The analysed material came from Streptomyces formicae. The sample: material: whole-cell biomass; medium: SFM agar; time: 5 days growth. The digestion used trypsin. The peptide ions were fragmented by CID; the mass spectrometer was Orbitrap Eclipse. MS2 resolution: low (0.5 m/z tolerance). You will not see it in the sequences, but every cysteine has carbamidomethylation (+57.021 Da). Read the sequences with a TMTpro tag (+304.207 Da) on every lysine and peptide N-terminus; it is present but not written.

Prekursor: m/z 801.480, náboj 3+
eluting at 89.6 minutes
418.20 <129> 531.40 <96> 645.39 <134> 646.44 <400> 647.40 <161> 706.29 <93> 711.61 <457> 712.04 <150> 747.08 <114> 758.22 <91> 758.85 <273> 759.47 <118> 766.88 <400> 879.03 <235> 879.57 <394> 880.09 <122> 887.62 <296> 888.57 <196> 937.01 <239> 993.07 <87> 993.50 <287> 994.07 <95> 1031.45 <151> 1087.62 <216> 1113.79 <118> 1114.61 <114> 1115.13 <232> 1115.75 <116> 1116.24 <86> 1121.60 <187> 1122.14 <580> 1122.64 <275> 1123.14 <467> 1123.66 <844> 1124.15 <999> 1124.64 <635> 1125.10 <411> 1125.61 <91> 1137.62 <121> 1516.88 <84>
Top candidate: LLDLGAPEIIVNNEKR
Conf.: probable
Lower-ranked matches: none
Modifications: only the fixed ones | Theoretical neutral mass: 2401.4190 Da | Share of listed intensity explained: 28% | Protein's organism: Streptomyces formicae | Observed mass: 2401.418 Da | Residues the ladder does not order: G5-A6, P7-E8, I9-K15
Annotation: {"645.39": "y8 2+", "758.85": "y10 2+", "879.03": "y13 2+", "937.01": "y14 2+", "993.50": "y15 2+", "418.20": "b1", "531.40": "b2", "646.44": "b3", "759.47": "b4", "887.62": "b6", "1113.79": "b8", "1115.13": "b15 2+", "647.40": "b3 M+1", "888.57": "b6 M+1"}